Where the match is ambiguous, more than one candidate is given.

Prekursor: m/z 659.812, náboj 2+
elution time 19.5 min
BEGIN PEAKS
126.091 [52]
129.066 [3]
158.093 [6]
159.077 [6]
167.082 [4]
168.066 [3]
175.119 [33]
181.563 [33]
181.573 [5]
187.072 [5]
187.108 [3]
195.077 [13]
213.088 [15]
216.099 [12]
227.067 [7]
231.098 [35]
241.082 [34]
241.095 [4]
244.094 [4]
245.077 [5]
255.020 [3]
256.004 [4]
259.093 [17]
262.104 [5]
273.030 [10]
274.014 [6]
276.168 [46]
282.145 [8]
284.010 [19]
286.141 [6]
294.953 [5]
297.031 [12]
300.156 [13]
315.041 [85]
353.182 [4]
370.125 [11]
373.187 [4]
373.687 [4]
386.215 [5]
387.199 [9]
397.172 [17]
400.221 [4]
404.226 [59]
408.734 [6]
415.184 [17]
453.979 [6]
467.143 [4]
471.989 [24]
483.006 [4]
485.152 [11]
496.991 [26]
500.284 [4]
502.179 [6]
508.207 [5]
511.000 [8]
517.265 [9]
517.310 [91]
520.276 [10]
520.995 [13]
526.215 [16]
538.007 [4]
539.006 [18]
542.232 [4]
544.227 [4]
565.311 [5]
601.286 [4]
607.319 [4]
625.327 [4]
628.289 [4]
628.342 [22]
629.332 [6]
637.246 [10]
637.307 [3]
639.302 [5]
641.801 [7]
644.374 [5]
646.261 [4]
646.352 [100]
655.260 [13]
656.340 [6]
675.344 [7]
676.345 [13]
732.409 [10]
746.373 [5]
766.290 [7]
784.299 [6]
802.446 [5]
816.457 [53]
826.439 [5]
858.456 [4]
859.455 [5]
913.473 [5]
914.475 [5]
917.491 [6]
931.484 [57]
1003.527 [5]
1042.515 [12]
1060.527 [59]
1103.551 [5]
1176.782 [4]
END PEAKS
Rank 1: EEEDK[Acetyl]ELQTR
Conf.: confident
Also possible: n/a
Elemental formula: C53H87N15O24; Calculated mass: 1317.6048 Da; Cleavages seen: 8 of 9; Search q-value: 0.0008; Observed mass: 1317.609 Da
Assigned peaks: 175.119 -> y1; 276.168 -> y2; 404.226 -> y3; 517.310 -> y4; 646.352 -> y5; 816.457 -> y6; 408.734 -> y6 2+; 931.484 -> y7; 1060.527 -> y8; 259.093 -> b2; 158.093 -> y1-NH3; 386.215 -> y3-H2O; 387.199 -> y3-NH3; 500.284 -> y4-NH3; 628.342 -> y5-H2O; 629.332 -> y5-NH3; 400.221 -> y6-NH3 2+; 913.473 -> y7-H2O; 1042.515 -> y8-H2O; 241.082 -> b2-H2O; 370.125 -> b3-H2O; 485.152 -> b4-H2O; 655.260 -> b5-H2O; 784.299 -> b6-H2O; 231.098 -> a2; 227.067 -> internal ED-H2O; 245.077 -> internal ED; 282.145 -> internal K[Acetyl]E-H2O; 286.141 -> internal DK[Acetyl]; 300.156 -> internal K[Acetyl]E; 397.172 -> internal EDK[Acetyl]-H2O; 415.184 -> internal EDK[Acetyl]; 544.227 -> internal EEDK[Acetyl]; 126.091 -> immonium K(ac)-NH3; 914.475 -> y7-H2O M+1

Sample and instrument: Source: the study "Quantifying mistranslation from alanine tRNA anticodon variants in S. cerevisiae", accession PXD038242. Derived from Saccharomyces cerevisiae. Experimental condition: material: cells; medium: medium lacking leucine and uracil. Enzyme: trypsin. Note that the data were acquired on Orbitrap Eclipse with HCD fragmentation.